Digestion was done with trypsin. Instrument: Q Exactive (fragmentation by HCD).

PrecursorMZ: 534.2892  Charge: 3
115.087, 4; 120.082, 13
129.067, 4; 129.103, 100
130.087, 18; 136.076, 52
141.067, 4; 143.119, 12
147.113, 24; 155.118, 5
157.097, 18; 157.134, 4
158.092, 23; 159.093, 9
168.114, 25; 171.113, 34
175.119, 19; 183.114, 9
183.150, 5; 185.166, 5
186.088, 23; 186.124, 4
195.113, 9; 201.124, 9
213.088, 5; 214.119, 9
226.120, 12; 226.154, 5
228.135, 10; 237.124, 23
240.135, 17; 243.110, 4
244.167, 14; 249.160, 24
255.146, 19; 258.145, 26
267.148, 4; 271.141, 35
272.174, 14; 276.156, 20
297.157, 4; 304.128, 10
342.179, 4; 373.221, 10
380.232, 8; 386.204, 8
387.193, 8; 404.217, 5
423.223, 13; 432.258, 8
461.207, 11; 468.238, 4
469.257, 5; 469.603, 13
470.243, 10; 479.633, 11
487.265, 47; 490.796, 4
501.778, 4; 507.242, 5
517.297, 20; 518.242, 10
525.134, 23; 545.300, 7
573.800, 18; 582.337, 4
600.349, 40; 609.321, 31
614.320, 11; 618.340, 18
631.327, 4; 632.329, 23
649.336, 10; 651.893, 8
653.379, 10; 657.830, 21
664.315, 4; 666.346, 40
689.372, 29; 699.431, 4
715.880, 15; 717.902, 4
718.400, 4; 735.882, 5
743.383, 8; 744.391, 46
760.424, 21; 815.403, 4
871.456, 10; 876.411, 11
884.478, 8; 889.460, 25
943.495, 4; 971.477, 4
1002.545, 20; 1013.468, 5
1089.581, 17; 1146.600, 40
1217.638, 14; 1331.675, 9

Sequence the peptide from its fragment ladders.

Charge 3+ and m/z 534.2892 put the neutral mass of the precursor at 1599.846 Da.

y ladder, read from the C-terminal end, beginning with water plus a proton (19.018):
y1 147.113: +128.095 = K
y2 276.156: +129.043 = E
y3 404.217: +128.061 = Q
y4 517.297: +113.080 = L/I
y5 632.329: +115.032 = D
y6 760.424: +128.095 = K
y7 889.460: +129.036 = E
y8 1002.545: +113.085 = L/I
y9 1089.581: +87.036 = S
y10 1146.600: +57.019 = G
y11 1217.638: +71.038 = A
y12 1331.675: +114.037 = N
Gap between the last y ion and the whole peptide (MH+): 269.18 = tentatively L/I + R, order unknown

Sequence with mass gaps: [gap 269.18]NAGSLEKDLQEK. L is written for L/I.

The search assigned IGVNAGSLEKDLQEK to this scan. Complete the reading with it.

269.18 = IGV (calculated 269.174)
Total: 1599.847 Da calculated, 1599.846 Da from the precursor.

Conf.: almost certain, 99%
Identified fragments: [(129.103, "y1-H2O"), (744.391, "y14^2+"), (1146.600, "y10"), (666.346, "y12^2+"), (271.141, "internal-GVN"), (171.113, "b2"), (609.321, "y11^2+"), (258.145, "y2-H2O"), (889.460, "y7"), (147.113, "y1"), (632.329, "y5"), (760.424, "y6"), (657.830, "y12-NH3^2+"), (1002.545, "y8"), (517.297, "y4"), (276.156, "y2"), (573.800, "y10^2+"), (130.087, "y1-NH3"), (1089.581, "y9"), (715.880, "y13^2+"), (1217.638, "y11"), (143.119, "a2"), (614.320, "y5-H2O"), (871.456, "y7-H2O"), (1331.675, "y12"), (387.193, "y3-NH3"), (386.204, "y3-H2O"), (743.383, "y6-NH3"), (545.300, "y9^2+"), (735.882, "y14-NH3^2+"), (404.217, "y3"), (243.110, "internal-NAG"), (501.778, "y8^2+"), (342.179, "internal-GVNA")]
Apparently also in the isolation window: YIADKHNMLGGC(+57.02)PK [z=3] - y2 244.167, y5 518.242, y6 631.327, y8 876.411, y9 1013.468